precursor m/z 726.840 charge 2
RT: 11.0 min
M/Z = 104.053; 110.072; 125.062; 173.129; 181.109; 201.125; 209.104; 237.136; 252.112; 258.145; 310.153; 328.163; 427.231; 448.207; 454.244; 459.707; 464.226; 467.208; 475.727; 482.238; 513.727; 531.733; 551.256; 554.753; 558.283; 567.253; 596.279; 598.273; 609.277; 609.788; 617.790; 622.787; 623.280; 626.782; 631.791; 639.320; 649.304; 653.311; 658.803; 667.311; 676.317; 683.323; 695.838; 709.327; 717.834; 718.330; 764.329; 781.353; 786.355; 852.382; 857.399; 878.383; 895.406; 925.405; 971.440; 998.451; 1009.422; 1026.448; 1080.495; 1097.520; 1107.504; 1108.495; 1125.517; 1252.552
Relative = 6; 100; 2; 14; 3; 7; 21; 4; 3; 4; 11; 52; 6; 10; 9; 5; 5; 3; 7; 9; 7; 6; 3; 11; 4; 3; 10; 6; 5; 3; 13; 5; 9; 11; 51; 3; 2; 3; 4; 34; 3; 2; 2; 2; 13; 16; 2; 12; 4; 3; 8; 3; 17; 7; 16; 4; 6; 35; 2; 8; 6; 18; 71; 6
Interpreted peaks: 328.163 = y3, 427.231 = y4, 786.355 = y7, 857.399 = y8, 971.440 = y9, 1108.495 = y10, 554.753 = y10^2, 598.273 = y11^2, 1252.552 = y12, 626.782 = y12^2, 683.323 = y13^2, 201.125 = b2, 258.145 = b3, 482.238 = b5, 596.279 = b6, 667.311 = b7, 781.353 = b8, 895.406 = b9, 448.207 = b9^2, 1026.448 = b10, 513.727 = b10^2, 1125.517 = b11, 631.791 = b12^2, 310.153 = y3-18, 464.226 = b5-18, 649.304 = b7-18, 764.329 = b8-17, 878.383 = b9-17, 1009.422 = b10-17, 1107.504 = b11-18, 622.787 = b12-18^2, 623.280 = b12-17^2, 658.803 = b13-17^2, 173.129 = a2, 454.244 = a5, 639.320 = a7, 998.451 = a10, 1097.520 = a11, 717.834 = precursor-18^2, 718.330 = precursor-17^2, 181.109 = int. HA-28, 209.104 = int. HA, 237.136 = int. VH, 252.112 = int. HN, 104.053 = immonium M, 110.072 = immonium H
Peptide call: SLGSHNANNMVHAT
Estimated probability: 0.99
Modifications: none | Molecular formula: C58H93N21O21S | Bond coverage: 12 of 13 | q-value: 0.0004 | Protein: Small ribosomal subunit protein uS5 (rpsE, A0A1M6G9G6)

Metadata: The sample material stems from Desulfofundulus sp. TPOSR. Recorded for this sample: strain: TPOSR (DSM 110707); genome: GCF_011393055.1; material: cells; time: mid-exponential phase. The proteins underwent trypsin digestion. Acquisition details: instrument Orbitrap Exploris 480, fragmentation HCD.